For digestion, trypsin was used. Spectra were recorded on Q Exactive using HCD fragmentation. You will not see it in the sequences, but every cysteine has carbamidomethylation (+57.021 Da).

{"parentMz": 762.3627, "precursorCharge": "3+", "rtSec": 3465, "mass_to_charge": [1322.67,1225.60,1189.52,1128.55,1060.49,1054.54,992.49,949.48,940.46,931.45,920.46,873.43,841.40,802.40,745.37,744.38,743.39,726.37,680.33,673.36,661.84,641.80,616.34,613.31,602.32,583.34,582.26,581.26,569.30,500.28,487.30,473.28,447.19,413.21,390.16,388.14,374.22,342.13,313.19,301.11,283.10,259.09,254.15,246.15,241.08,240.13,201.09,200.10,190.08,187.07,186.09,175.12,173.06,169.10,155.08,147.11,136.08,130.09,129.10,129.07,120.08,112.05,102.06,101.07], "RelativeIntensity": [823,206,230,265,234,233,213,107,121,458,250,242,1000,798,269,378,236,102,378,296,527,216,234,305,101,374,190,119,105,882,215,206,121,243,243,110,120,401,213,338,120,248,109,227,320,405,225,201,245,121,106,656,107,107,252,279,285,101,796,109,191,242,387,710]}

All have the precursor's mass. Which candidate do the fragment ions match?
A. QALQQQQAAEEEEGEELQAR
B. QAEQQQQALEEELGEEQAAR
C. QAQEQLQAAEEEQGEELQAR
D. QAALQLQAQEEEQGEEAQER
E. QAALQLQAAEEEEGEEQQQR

(A)

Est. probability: 99%
Fragment annotation:
y1: 175.12
y2: 246.15
y3: 374.22
y4: 487.30
y5: 616.34
y6: 745.37
y7: 802.40
y8: 931.45
y9: 1060.49
y10: 1189.52
b2: 200.10
b3: 313.19
b5: 569.30
b11: 1225.60
b6-NH3: 680.33
b9-H2O: 949.48
a1: 101.07
imm(E): 102.06